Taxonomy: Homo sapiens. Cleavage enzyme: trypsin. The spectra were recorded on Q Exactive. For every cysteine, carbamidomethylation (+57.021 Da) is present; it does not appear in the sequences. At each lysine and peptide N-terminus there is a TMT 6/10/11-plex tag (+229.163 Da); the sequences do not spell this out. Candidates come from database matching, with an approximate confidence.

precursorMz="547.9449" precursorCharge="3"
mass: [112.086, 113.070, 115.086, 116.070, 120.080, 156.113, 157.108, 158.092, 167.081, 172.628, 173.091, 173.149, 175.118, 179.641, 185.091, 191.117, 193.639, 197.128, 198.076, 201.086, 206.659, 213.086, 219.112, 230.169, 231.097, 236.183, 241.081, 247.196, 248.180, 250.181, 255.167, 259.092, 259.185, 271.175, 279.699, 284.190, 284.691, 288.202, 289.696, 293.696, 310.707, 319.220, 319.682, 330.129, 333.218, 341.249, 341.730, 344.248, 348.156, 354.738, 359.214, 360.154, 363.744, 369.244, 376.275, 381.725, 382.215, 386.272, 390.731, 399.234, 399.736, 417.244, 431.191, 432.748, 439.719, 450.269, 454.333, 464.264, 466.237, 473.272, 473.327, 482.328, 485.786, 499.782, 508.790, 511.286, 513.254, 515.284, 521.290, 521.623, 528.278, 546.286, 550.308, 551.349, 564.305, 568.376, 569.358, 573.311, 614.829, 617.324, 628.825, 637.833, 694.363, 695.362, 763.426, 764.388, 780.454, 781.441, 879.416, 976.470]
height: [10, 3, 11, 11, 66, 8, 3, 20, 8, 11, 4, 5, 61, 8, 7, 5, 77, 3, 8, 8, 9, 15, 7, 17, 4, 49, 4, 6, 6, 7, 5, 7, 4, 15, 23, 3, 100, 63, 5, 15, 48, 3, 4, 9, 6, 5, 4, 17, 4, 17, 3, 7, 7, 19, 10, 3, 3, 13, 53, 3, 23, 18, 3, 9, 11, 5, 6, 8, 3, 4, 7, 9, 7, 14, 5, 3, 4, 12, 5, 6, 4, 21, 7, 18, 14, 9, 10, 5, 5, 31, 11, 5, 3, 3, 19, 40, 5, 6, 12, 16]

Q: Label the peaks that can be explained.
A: Imm-R-NH3 = 112.086; Imm-F = 120.080; y(1)-H2O = 157.108; y(1)-NH3 = 158.092; int. AE-CO = 173.091; y(1) = 175.118; int. PD-CO = 185.091; int. FA-CO = 191.117; b(1)²⁺ = 193.639; int. AE = 201.086; int. PD = 213.086; int. FA = 219.112; intact tag = 230.169; int. EE-CO = 231.097; int. EE-H2O = 241.081; b(2)²⁺ = 250.181; int. EE = 259.092; y(2)-NH3 = 271.175; b(3)-H3PO4²⁺ = 284.691; y(2) = 288.202; int. AEE = 330.129; b(4)-H3PO4²⁺ = 333.218; int. FAE = 348.156; int. PDF = 360.154; b(1) = 386.272; b(5)-H3PO4²⁺ = 390.731; y(3)-H2O = 399.234; y(3) = 417.244; int. PDFA = 431.191; b(5)²⁺ = 439.719; b(6)-H3PO4²⁺ = 464.264; b(2)-NH3 = 482.328; b(7)-H3PO4²⁺ = 499.782; b(6)²⁺ = 513.254; parent-H3PO4³⁺ = 515.284; y(4)-H2O = 528.278; y(4) = 546.286; b(8)-H3PO4²⁺ = 564.305; b(3)-H3PO4 = 568.376; y(5) = 617.324; b(9)-H3PO4²⁺ = 628.825; y(6) = 764.388; b(5)-H3PO4 = 780.454; y(7) = 879.416; y(8) = 976.470

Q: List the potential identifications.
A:
* RLS(ph)PDFAEELR: 99%

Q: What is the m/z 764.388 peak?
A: The ion y(6) gives the peak at m/z 764.388; it corresponds to the last 6 residues (FAEELR), charge 1+.

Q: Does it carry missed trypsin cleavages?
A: 1 in total, after R1.